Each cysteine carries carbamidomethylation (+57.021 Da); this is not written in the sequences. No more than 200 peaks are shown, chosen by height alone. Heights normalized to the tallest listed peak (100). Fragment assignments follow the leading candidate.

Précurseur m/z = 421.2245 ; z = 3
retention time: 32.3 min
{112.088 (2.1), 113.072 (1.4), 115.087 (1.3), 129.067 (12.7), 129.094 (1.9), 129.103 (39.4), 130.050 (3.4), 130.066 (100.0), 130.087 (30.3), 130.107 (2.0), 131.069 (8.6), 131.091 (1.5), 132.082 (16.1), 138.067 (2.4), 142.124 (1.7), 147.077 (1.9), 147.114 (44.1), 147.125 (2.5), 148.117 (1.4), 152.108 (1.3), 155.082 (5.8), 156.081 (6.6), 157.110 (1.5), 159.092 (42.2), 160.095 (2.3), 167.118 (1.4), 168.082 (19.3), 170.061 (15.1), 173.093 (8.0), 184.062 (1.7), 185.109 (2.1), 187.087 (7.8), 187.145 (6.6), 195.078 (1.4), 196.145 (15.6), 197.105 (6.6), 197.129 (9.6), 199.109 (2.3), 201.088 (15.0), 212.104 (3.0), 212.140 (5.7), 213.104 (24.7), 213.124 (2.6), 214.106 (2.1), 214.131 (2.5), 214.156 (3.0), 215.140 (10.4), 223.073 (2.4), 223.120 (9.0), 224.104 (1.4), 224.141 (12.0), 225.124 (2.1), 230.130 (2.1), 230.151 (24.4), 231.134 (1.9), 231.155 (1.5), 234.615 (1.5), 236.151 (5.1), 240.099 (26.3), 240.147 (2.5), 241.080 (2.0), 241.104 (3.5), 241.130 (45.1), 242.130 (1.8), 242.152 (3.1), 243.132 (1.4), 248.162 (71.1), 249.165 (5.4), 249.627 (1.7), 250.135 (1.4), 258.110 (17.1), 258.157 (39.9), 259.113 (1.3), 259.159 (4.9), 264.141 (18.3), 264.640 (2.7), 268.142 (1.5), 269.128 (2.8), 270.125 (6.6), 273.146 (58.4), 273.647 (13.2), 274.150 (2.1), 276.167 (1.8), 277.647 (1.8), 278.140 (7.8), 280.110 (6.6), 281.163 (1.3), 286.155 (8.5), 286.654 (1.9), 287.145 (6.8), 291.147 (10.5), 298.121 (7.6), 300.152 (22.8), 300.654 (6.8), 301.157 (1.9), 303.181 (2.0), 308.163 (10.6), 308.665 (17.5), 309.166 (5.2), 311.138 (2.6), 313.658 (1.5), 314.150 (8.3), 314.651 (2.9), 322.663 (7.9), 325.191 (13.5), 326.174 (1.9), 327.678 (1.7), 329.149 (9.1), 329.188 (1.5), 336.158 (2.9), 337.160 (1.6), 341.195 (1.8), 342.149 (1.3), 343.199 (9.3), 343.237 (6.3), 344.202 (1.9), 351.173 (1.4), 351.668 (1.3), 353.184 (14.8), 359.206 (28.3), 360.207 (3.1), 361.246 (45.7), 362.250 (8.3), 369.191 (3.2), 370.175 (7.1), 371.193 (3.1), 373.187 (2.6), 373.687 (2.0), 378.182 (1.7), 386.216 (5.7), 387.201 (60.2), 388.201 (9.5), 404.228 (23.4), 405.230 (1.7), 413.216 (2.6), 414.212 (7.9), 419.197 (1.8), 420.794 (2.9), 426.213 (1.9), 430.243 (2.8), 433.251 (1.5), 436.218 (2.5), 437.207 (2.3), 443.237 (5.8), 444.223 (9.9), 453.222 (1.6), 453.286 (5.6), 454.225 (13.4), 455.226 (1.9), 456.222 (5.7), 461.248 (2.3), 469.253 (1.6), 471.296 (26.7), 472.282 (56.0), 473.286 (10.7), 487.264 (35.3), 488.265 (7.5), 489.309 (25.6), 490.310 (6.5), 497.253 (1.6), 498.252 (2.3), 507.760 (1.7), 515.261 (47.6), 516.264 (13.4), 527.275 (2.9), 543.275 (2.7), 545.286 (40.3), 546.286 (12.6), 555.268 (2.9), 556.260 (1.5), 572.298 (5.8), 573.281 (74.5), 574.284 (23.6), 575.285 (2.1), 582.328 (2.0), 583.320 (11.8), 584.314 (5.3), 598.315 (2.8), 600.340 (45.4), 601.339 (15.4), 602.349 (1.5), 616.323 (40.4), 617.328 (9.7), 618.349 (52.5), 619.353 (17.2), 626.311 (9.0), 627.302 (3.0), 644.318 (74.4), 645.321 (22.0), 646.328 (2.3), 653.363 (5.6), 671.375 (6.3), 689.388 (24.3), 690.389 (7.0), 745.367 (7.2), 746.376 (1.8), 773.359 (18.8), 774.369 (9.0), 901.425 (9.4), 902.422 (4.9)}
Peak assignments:
* 147.114 = y1 +K
* 248.162 = y2 +T
* 361.246 = y3 +L
* 489.309 = y4 +Q
* 618.349 = y5 +E
* 689.388 = y6 +A
* 258.157 = b2 +TR
* 387.201 = b3 +E
* 573.281 = b4 +W
* 287.145 = b4++
* 644.318 = b5 +A
* 322.663 = b5++
* 773.359 = b6 +E
* 901.425 = b7 +Q
* 507.760 = b8++ +L
* 129.103 = y1-H2O
* 130.087 = y1-NH3
* 230.151 = y2-H2O
* 343.237 = y3-H2O
* 471.296 = y4-H2O
* 472.282 = y4-NH3
* 236.151 = y4-H2O++
* 600.340 = y5-H2O
* 671.375 = y6-H2O
* 572.298 = y9-NH3++
* 240.147 = b2-H2O
* 241.130 = b2-NH3
* 369.191 = b3-H2O
* 370.175 = b3-NH3
* 555.268 = b4-H2O
* 556.260 = b4-NH3
* 278.140 = b4-H2O++
* 626.311 = b5-H2O
* 313.658 = b5-H2O++
* 314.150 = b5-NH3++
* 378.182 = b6-H2O++
* 359.206 = a3
* 545.286 = a4
* 616.323 = a5
* 745.367 = a6
* 173.093 = int(AE-CO)
* 187.145 = int(LT-CO)
* 197.129 = int(LT-H2O)
* 201.088 = int(AE)
* 214.156 = int(QL-CO)
* 215.140 = int(LT)
* 240.099 = int(EQ-H2O)
* 242.152 = int(QL)
* 258.110 = int(EQ)
* 268.142 = int(RE-H2O)
* 286.155 = int(RE)
* 311.138 = int(AEQ-H2O)
* 325.191 = int(QLT-H2O)
* 329.149 = int(AEQ)
* 343.199 = int(QLT)
* 353.184 = int(EQL-H2O)
* 371.193 = int(EQL)
* 112.088 = imm(R-NH3)
* 159.092 = imm(W)
* 131.091 = y1-NH3 iso1
* 148.117 = y1 iso1
* 160.095 = imm(W) iso1
* 231.155 = y2-H2O iso1
* 241.104 = int(EQ-H2O) iso1
* 249.165 = y2 iso1
* 259.113 = int(EQ) iso1
* 259.159 = b2 iso1
* 314.651 = b5-NH3++ iso1
* 344.202 = int(QLT) iso1
* 360.207 = a3 iso1
* 362.250 = y3 iso1
* 388.201 = b3 iso1
* 473.286 = y4-NH3 iso1
* 490.310 = y4 iso1
* 546.286 = a4 iso1
* 574.284 = b4 iso1
* 575.285 = b4 iso2
* 601.339 = y5-H2O iso1
* 617.328 = a5 iso1
* 619.353 = y5 iso1
* 645.321 = b5 iso1
* 646.328 = b5 iso2
* 690.389 = y6 iso1
* 746.376 = a6 iso1
* 774.369 = b6 iso1
* 902.422 = b7 iso1
Leading candidate: TREWAEQLTK
Confidence: secure
Theoretical neutral mass: 1260.6463 Da; Share of listed intensity explained: 64%; Source protein: SURP and G-patch domain-containing protein 1 (SUGP1, Q8IWZ8); Location: 508-517; Measured neutral mass: 1260.652 Da

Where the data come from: Sampled organism(s): Homo sapiens. The proteins had been digested by trypsin. The method of fragmentation was HCD.